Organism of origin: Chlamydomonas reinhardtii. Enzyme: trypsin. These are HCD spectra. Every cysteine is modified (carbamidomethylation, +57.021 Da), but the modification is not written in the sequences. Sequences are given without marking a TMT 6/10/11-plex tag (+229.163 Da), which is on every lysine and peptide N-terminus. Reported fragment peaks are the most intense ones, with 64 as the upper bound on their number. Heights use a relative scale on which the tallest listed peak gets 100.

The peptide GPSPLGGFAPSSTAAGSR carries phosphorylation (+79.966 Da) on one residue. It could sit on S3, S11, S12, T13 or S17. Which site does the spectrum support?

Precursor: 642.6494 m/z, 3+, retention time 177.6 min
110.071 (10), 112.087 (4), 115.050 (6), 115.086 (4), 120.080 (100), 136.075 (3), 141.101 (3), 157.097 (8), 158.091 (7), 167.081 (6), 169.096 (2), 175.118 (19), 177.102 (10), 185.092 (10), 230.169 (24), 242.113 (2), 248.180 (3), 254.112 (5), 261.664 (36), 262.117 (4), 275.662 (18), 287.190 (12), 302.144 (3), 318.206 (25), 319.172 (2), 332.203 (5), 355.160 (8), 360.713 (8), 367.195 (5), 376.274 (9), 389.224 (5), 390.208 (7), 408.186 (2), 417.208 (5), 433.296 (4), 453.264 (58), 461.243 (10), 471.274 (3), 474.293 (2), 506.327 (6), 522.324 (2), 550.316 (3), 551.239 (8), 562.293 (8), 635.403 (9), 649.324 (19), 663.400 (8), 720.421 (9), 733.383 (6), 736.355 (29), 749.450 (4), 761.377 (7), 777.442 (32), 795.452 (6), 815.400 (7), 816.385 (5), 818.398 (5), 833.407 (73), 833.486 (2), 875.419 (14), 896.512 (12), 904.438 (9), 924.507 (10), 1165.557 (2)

GPS(ph)PLGGFAPSSTAAGSR, modified at S3. Take y8 at 736.355, y9 at 833.407 and b7 at 875.419: this evidence fits S3 and not S11. It is S3, and not S12, that fits y7 at 649.324, y8 at 736.355 and y9 at 833.407. Take y7 at 649.324, y8 at 736.355 and y9 at 833.407: this evidence fits S3 and not T13.

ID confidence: 99%
Annotated peaks: 175.118 is y1, 319.172 is y3, 390.208 is y4, 461.243 is y5, 562.293 is y6, 649.324 is y7, 736.355 is y8, 833.407 is y9, 417.208 is y9^2+, 904.438 is y10, 1165.557 is y13, 287.190 is b1, 551.239 is b3, 761.377 is b5, 818.398 is b6, 875.419 is b7, 158.091 is y1-NH3, 302.144 is y3-NH3, 815.400 is y9-H2O, 816.385 is y9-NH3, 453.264 is b3-H3PO4, 550.316 is b4-H3PO4, 663.400 is b5-H3PO4, 720.421 is b6-H3PO4, 777.442 is b7-H3PO4, 924.507 is b8-H3PO4, 733.383 is a5, 115.050 is internal-GG, 141.101 is internal-AP-CO, 157.097 is internal-PS-CO, 167.081 is internal-PS-H2O, 169.096 is internal-AP, 185.092 is internal-PS, 262.117 is internal-GGF, 112.087 is R-NH3 immonium, 120.080 is F immonium, 230.169 is cleaved tag